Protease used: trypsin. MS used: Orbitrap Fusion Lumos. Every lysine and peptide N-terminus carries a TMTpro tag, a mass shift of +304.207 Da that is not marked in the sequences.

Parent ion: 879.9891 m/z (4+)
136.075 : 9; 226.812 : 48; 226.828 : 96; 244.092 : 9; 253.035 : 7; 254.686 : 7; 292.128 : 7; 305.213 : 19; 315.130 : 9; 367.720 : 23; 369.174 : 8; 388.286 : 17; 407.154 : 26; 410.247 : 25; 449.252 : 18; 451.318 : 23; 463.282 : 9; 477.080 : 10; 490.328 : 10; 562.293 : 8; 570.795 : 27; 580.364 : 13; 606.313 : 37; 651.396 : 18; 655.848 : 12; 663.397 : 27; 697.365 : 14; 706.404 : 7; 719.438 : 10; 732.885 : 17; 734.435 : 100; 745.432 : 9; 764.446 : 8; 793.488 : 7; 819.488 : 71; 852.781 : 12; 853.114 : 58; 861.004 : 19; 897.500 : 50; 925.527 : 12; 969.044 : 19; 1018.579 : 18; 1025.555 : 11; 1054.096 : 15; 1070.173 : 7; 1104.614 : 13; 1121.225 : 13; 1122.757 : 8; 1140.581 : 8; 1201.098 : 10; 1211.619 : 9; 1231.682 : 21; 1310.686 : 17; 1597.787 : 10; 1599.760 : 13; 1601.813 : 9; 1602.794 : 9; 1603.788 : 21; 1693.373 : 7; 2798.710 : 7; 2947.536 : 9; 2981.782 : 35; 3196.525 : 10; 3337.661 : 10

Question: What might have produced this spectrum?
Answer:
1. SASLAYQNAVTAVSEGKPDSIPAAEK [very high]

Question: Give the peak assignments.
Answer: [(451.318, "y1"), (580.364, "y2"), (651.396, "y3"), (819.488, "y5"), (410.247, "y5 2+"), (1231.682, "y9"), (861.004, "y11 2+"), (925.527, "y12 2+"), (969.044, "y13 2+"), (1018.579, "y14 2+"), (1054.096, "y15 2+"), (1104.614, "y16 2+"), (463.282, "b2"), (663.397, "b4"), (734.435, "b5"), (897.500, "b6"), (1025.555, "b7"), (369.174, "int. PAAE"), (706.404, "int. SEGK"), (136.075, "imm(Y)"), (305.213, "cleaved tag")]

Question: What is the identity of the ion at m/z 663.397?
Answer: That's b4 at m/z 663.397, in other words the first 4 residues (SASL), charge 1+.